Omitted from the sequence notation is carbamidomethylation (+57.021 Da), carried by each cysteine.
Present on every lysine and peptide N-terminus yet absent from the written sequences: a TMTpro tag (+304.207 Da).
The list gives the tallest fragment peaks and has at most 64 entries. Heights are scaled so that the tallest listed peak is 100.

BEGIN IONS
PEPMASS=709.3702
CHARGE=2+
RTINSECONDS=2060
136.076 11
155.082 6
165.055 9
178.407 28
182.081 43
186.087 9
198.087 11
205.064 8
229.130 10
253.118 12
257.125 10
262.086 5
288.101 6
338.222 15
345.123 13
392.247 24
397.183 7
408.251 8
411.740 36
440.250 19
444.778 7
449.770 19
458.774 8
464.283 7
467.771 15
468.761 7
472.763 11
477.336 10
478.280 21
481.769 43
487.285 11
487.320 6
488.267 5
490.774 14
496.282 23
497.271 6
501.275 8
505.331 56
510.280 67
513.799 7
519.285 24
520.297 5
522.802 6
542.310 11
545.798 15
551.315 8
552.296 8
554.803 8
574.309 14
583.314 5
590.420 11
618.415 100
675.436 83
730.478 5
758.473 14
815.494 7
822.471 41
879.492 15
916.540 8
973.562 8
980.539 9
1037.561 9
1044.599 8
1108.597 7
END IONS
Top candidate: SIIGM(ox)GTGAGAY
Probability correct: 0.99
Modified residues: oxidation on M5
Formula: C55[13C]7H101N13[15N]2O20S
Mass error: +1.1 ppm
Bonds covered: 11 of 11
Species: Homo sapiens
Ions assigned: 182.08 y1, 253.12 y2, 392.25 b1, 505.33 b2, 618.42 b3, 675.44 b4, 822.47 b5, 879.49 b6, 980.54 b7, 1037.56 b8, 1108.60 b9, 487.32 b2-H2O, 758.47 b5-CH4SO, 815.49 b6-CH4SO, 916.54 b7-CH4SO, 973.56 b8-CH4SO, 1044.60 b9-CH4SO, 477.34 a2, 590.42 a3, 186.09 int GAG, 205.06 int GM(ox), 257.13 int GAGA, 262.09 int GM(ox)G, 136.08 imm(Y)

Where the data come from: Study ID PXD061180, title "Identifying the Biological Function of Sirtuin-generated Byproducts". Material from Homo sapiens was analysed. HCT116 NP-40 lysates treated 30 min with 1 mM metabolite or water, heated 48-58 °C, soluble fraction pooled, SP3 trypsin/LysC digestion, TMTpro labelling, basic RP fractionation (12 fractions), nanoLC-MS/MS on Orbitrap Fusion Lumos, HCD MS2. Proteolysis was carried out with trypsin. Spectra from Orbitrap Fusion Lumos, fragmentation method HCD.